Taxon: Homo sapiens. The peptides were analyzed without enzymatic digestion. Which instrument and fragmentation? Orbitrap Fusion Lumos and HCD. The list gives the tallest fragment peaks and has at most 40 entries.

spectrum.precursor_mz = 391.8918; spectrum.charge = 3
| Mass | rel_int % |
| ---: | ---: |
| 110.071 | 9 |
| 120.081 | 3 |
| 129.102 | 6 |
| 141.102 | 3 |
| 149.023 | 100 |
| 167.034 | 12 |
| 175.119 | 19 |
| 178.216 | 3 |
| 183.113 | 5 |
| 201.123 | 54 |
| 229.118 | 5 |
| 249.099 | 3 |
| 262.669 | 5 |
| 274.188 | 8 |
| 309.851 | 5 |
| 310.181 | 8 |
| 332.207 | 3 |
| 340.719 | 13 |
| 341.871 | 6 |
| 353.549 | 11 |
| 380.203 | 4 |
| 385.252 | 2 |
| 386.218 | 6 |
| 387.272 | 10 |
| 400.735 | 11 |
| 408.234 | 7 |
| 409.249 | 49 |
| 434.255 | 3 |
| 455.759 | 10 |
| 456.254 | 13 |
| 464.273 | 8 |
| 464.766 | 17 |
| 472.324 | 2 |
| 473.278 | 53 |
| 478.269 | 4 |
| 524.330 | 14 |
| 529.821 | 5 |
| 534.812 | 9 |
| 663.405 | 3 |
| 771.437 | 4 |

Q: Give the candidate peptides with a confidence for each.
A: DLQHRHIVR (prob. 0.99)

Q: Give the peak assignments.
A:
201.123 a_2
473.278 y_7 2+
409.249 y_6 2+
175.119 y_1
464.766 y_7-NH3 2+
524.330 y_4
340.719 y_5 2+
353.549 y_8 3+
400.735 y_6-NH3 2+
387.272 y_3
110.071 imm(H)
274.188 y_2
386.218 precursor-NH3 3+
529.821 y_8 2+
262.669 y_4 2+
229.118 b_2
663.405 y_5-NH3
332.207 y_5-NH3 2+